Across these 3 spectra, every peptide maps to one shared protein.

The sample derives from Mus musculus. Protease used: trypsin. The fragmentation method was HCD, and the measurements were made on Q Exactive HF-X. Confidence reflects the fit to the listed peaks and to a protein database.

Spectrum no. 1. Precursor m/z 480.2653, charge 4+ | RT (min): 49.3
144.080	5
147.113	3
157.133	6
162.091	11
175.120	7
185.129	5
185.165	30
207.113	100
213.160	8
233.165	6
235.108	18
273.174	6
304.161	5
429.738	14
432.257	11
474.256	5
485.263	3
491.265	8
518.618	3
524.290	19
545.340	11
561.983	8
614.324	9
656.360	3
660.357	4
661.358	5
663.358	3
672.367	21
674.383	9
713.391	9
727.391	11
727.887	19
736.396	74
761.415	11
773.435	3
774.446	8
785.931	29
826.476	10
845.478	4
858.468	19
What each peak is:
175.12 y1
304.16 y2
432.26 y3
545.34 y4
273.17 y4^2
674.38 y5
761.42 y6
858.47 y7
429.74 y7^2
672.37 y11^2
736.40 y12^2
491.27 y12^3
785.93 y13^2
524.29 y13^3
561.98 y14^3
235.11 b2
663.36 y11-18^2
727.39 y12-18^2
727.89 y12-17^2
614.32 b11-17^2
207.11 a2
185.17 int. LV-28
213.16 int. LV
Likeliest peptide: SFLVQSRLEPSELKER, probability 99%

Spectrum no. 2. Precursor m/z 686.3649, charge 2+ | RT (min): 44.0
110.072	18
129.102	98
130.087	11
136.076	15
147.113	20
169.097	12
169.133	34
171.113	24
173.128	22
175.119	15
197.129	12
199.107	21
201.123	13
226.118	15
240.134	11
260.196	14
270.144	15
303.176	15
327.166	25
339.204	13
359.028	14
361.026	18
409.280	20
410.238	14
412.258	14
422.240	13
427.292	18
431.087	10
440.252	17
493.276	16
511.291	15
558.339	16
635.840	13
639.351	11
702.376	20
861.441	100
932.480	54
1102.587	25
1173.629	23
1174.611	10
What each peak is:
175.12 y1
861.44 y8
932.48 y9
1102.59 y11
1173.63 y12
635.84 y13^2
199.11 b2
270.14 b3
327.17 b4
440.25 b5
511.29 b6
422.24 b5-18
493.28 b6-18
171.11 a2
412.26 a5
169.10 int. PA
173.13 int. LS-28
201.12 int. LS
226.12 int. PAG
339.20 int. PAGL
410.24 int. PAGLA
Likeliest peptide: TPAGLAPTNLSSSR, probability 99%

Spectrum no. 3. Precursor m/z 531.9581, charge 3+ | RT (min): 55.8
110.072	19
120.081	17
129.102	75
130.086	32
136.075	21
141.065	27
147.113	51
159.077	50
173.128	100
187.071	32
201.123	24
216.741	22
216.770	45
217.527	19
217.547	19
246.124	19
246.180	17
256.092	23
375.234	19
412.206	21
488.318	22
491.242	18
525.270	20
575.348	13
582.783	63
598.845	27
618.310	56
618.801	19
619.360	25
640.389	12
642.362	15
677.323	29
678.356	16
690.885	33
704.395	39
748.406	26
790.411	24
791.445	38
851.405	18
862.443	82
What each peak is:
147.11 y1
246.18 y2
575.35 y10^2
704.40 y12^2
187.07 b2
851.41 b7
582.78 b10^2
618.31 b11^2
129.10 y1-18
130.09 y1-17
159.08 a2
110.07 imm(H)
Likeliest peptide: GEEELRHLEAALVK, probability 99%
Further peaks fit a co-eluting peptide: SINEMLLSR (2+, m/z 531.78): b2 201.12, y3 375.23, y4 488.32, y5 619.36, y7 862.44

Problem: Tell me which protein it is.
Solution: Serine/arginine repetitive matrix protein 2 (Srrm2, Q8BTI8).